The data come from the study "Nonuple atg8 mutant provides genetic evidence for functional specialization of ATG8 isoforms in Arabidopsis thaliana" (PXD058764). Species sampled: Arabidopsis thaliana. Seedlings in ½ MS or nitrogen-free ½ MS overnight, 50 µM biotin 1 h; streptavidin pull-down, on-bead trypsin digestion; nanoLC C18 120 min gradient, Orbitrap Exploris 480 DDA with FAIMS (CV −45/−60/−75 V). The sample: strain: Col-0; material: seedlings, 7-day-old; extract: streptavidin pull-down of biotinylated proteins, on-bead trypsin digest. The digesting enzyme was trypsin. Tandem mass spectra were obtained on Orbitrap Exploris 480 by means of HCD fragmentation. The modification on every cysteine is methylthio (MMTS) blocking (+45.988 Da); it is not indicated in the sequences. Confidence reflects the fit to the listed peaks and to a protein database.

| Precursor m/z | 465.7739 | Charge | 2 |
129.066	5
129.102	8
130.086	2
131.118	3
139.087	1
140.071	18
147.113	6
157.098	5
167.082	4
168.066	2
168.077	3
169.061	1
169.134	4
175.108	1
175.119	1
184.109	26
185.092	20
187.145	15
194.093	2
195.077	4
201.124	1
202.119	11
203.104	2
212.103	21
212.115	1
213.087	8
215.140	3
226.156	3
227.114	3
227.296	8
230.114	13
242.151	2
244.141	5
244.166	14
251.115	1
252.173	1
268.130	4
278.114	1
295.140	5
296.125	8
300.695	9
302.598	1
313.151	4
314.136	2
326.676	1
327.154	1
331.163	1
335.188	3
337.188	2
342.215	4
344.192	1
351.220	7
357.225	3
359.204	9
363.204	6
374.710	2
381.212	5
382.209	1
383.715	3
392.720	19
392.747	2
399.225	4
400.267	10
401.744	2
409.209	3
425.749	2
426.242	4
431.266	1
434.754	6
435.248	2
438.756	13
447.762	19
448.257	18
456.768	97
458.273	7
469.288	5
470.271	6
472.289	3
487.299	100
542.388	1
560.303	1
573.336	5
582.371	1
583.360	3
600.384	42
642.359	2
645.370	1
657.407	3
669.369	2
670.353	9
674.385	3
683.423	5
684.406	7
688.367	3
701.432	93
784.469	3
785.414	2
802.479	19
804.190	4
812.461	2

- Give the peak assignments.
  y1+ +K 147.11
y2+ +P 244.17
y3+ +R 400.27
y4+ +S 487.30
y5+ +I 600.38
y5++ 300.70
y6+ +T 701.43
y6++ 351.22
y7+ +T 802.48
y7++ 401.74
b2+ +QT 230.11
b3+ +T 331.16
b6++ +ISR 344.19
b7++ +P 392.72
y1-H2O+ 129.10
y1-NH3+ 130.09
y2-H2O+ 226.16
y4-H2O+ 469.29
y4-NH3+ 470.27
y5-H2O+ 582.37
y5-NH3+ 583.36
y6-H2O+ 683.42
y6-NH3+ 684.41
y6-H2O++ 342.22
y7-H2O+ 784.47
b2-H2O+ 212.10
b2-NH3+ 213.09
b3-H2O+ 313.15
b3-NH3+ 314.14
b6-H2O+ 669.37
b6-NH3+ 670.35
b6-H2O++ 335.19
b7-H2O++ 383.72
a2+ 202.12
parent-H2O++ 456.77
int. TT-CO 175.11
int. TT-H2O 185.09
int. TI-CO 187.15
int. IS 201.12
int. TT 203.10
int. TI 215.14
int. SR 244.14
int. ISR 357.23
int. TISR 458.27

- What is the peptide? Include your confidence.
  * QTTISRPK (confident, 99%)